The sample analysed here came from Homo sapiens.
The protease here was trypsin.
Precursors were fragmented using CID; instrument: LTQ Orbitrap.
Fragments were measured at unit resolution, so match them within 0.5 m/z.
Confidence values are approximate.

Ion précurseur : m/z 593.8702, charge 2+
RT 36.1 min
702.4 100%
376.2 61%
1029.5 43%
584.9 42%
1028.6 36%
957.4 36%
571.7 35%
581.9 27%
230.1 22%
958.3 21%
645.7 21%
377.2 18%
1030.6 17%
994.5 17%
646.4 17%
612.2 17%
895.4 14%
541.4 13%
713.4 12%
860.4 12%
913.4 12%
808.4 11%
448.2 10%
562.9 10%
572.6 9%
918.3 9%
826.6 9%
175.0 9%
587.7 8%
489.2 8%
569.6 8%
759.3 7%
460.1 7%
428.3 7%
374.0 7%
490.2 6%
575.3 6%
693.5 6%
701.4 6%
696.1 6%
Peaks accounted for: 175.0 y1 +R, 575.3 y5, 759.3 y7 +LA, 860.4 y8 +T, 428.3 b2 +(+229.16)-PT, 541.4 b3 +L, 612.2 b4 +A, 713.4 b5 +T, 826.6 b6 +L, 913.4 b7 +S, 808.4 b6-H2O, 895.4 b7-H2O, 994.5 b8-H2O, 584.9 precursor-H2O 2+
ID: (+229.16)-PTLATLSVR
Assignment confidence: 99%
Molecular formula: C50[13C]4H96N13[15N]O15; Bond coverage: 8 of 8; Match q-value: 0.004; From protein: Nischarin (NISCH, Q9Y2I1); Position in protein: 240-248; Measured neutral mass: 1185.726 Da; Residues the ladder does not order: none